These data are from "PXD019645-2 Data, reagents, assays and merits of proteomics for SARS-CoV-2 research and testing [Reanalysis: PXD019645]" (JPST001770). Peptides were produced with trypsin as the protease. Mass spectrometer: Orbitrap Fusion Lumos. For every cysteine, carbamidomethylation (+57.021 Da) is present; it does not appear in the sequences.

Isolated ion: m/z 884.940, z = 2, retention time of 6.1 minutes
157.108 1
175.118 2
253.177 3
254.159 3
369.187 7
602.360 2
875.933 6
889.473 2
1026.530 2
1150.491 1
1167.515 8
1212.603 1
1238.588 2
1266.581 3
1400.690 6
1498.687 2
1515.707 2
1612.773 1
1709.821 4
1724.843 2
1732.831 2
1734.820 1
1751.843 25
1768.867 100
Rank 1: RPDSTWHSAEVIQSR [firm, 99%]
Share of listed intensity explained: 80%; Observed mass: 1767.865 Da; Residues the ladder does not order: S4-T5, S8-E10, I12-S14
Explained peaks: {"157.108": "y1-H2O", "175.118": "y1", "254.159": "b2", "369.187": "b3", "602.360": "y5", "875.933": "parent-H2O 2+", "889.473": "y8", "1026.530": "y9", "1150.491": "b10-NH3", "1167.515": "b10", "1212.603": "y10", "1238.588": "a11", "1266.581": "b11", "1400.690": "y12", "1498.687": "y13-NH3", "1515.707": "y13", "1612.773": "y14", "1768.867": "parent"}